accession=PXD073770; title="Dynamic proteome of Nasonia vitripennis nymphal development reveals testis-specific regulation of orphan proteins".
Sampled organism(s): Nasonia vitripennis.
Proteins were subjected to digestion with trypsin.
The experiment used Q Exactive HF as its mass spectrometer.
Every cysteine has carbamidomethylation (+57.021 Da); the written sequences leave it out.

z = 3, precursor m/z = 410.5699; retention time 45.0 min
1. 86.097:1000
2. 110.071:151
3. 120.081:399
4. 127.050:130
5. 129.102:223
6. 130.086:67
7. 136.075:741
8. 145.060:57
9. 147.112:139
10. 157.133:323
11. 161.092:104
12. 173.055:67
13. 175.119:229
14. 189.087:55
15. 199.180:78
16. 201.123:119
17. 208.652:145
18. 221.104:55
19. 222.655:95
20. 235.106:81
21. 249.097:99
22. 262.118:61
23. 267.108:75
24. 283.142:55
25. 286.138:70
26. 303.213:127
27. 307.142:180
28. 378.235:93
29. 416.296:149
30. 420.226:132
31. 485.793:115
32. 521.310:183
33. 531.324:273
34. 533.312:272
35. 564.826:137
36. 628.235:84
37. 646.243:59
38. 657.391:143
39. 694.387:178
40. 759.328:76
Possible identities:
1. TSANIIADLRR, probability 0.99
Modified residues: none
Molecular formula: C51H92N18O17
Monoisotopic mass: 1228.6888 Da
Precursor error: -0.7 ppm
Source protein: BRCA1-associated ATM activator 1 (A0A7M7M7U6)
Precursor neutral mass: 1228.688 Da
Fragment matches: immonium L/I = 86.097, a2 = 161.092, y1 = 175.119, b2 = 189.087, y3++ = 222.655, y8++ = 485.793, y9++ = 521.310, y10++ = 564.826